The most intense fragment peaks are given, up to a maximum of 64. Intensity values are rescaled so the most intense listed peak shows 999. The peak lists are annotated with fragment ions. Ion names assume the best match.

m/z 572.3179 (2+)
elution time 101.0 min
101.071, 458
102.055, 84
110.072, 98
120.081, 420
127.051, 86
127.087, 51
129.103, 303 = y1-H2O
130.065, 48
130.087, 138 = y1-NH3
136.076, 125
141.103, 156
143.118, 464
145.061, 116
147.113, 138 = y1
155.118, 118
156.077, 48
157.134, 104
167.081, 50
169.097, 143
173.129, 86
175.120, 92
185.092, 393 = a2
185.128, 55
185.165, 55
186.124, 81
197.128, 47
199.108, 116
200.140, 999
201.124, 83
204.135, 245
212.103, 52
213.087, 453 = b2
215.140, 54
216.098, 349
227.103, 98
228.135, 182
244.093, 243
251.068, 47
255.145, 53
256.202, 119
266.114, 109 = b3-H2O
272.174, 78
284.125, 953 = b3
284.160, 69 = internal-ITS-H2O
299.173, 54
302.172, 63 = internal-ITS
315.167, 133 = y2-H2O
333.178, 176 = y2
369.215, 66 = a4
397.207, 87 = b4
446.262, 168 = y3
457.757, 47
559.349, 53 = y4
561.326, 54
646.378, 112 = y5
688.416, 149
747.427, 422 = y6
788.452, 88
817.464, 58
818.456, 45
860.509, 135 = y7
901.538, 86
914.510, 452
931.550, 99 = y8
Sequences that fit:
  DPAITSILE(+57.02)K (0.75)
  something unlisted (0.25)

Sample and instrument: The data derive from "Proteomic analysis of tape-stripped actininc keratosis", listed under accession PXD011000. The sample derives from Homo sapiens. Conditions of this sample: material: skin stratum corneum (tape strip); clinical group: actinic keratosis lesion. Proteolytic enzyme: trypsin. Instrument: Q Exactive, HCD.